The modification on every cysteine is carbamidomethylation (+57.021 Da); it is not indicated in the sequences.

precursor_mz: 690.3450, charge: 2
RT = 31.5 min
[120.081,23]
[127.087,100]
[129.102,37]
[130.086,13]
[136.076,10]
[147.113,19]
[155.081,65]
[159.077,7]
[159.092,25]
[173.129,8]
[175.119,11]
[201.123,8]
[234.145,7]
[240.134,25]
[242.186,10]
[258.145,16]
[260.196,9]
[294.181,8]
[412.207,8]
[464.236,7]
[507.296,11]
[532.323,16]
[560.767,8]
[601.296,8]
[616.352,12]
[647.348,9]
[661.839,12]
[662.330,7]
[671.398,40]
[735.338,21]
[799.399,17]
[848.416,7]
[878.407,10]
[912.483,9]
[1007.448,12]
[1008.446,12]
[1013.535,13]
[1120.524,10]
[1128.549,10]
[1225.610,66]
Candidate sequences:
1. GPPDTLYEGGVFK	firm
Elemental formula: C64H94N14O20 | Share of listed intensity explained: 57% | Bonds covered: 9 of 12 | Source protein: Ubiquitin-conjugating enzyme E2 G1 (UBE2G1, P62253)
Peak labels: 127.087 (a2); 1225.610 (y11); 155.081 (b2); 129.102 (y1-H2O); 120.081 (immonium F); 147.113 (y1); 799.399 (y7); 130.086 (y1-NH3); 1013.535 (y9); 661.839 (y12²⁺); 507.296 (y5); 1128.549 (y10); 136.076 (immonium Y); 912.483 (y8); 294.181 (y2)

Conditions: organism=Homo sapiens. The sample: run type: fraction series; strain: Hep3B; material: cells; health: hepatocellular carcinoma; method: Q Exactive, data-dependent LC-MS/MS; fraction: fraction 2. The peptide ions were fragmented by HCD.